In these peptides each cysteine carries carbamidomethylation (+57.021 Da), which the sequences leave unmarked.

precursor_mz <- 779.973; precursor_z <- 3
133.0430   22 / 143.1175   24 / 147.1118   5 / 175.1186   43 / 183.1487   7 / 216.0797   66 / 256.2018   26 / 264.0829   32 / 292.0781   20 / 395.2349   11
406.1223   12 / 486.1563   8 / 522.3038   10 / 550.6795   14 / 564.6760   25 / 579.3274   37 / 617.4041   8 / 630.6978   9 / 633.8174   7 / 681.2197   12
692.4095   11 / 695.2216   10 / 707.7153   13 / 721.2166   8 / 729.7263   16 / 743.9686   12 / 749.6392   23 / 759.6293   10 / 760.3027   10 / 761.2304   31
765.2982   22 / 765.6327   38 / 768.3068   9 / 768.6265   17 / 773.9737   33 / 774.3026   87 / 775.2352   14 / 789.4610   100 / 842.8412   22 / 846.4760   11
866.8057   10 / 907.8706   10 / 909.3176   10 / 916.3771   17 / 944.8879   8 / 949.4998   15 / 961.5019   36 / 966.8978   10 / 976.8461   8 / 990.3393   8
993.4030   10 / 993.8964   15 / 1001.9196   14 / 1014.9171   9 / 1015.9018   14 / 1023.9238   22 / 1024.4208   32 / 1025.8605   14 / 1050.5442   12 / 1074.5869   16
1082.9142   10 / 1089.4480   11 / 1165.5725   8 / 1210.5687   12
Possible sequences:
  CMNTFGSYECTCPIGYALR and a calcium ion in place of two protons (+37.947 Da), position not fixed by the fragments	90%
Protein's organism: Homo sapiens
Peak assignments: 789.4610 [y7+], 774.3026 [parent-NH3+++], 175.1186 [y1+], 579.3274 [y5+], 773.9737 [parent-H2O+++], 264.0829 [a2+], 1024.4208 [y17++ isotope], 133.0430 [a1+], 1023.9238 [y17++], 842.8412 [y14++], 292.0781 [b2+], 916.3771 [y15++], 949.4998 [y8+], 406.1223 [b3+], 1210.5687 [y10+], 1050.5442 [y9+], 692.4095 [y6+], 395.2349 [y7++], 1089.4480 [y18++], 522.3038 [y4+], 966.8978 [y16++], 907.8706 [y15-NH3++], 1014.9171 [y17-H2O++]

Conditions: Sample source (organism): Homo sapiens. Sample details: strain: HEK293T; material: recombinant protein purified from conditioned medium; genotype: wild type; protein: FBN2 C-terminal fragment. Peptides were produced with trypsin as the protease. Data were collected with HCD fragmentation on Q Exactive.